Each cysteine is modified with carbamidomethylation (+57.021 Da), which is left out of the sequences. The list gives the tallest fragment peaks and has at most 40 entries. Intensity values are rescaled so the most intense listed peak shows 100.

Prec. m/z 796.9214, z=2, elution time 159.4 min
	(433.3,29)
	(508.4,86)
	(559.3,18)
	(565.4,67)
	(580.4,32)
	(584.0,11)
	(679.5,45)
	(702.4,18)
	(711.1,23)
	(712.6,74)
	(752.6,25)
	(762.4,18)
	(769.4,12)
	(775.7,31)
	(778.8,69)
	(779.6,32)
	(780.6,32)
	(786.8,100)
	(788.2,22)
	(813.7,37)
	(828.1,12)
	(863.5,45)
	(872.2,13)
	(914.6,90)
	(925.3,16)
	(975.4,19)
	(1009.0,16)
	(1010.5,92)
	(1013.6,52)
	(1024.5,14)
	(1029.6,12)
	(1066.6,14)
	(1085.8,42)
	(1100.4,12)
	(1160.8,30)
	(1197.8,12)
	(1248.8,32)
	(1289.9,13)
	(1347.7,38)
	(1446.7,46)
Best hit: (+43.01)-FLEFVTTFGYVVK
Match probability: 90%
Mods: carbamylation on the N-terminus; Theoretical neutral mass: 1591.8286 Da; Error: -0.2 ppm; Matched intensity: 68%; Backbone bonds with an ion: 11 of 12; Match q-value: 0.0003; Protein match: Ribonuclease R (rnr, O32231); Position in protein: 486-498; Taxon: Bacillus subtilis; Neutral mass: 1591.828 Da
Explained peaks:
433.3  b3
508.4  y4
565.4  y5
580.4  b4
679.5  b5
712.6  y6
752.6  a6
762.4  b6-H2O
780.6  b6
788.2  prec-H2O^2
813.7  y7
863.5  b7-H2O
914.6  y8
1010.5  b8-H2O
1013.6  y9
1085.8  b9
1160.8  y10
1248.8  b10
1289.9  y11
1347.7  b11
1446.7  b12

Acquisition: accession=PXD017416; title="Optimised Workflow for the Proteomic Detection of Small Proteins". The origin of the sample is Bacillus subtilis subsp. subtilis str. 168. It compares small protein enrichment on small-pore solid phase material, alternative proteases to trypsin (Lys-C, Arg-C, chymotrypsin) and a proteogenomic search database, and applies the protocol to cells grown under 14 conditions. Sample details: strain: 168 trp+; material: cells; extract: Lys-C digest; method: LTQ Orbitrap Elite, CID. Proteolysis was carried out with trypsin. The spectra were recorded with CID fragmentation. Fragment tolerance: 0.5 m/z.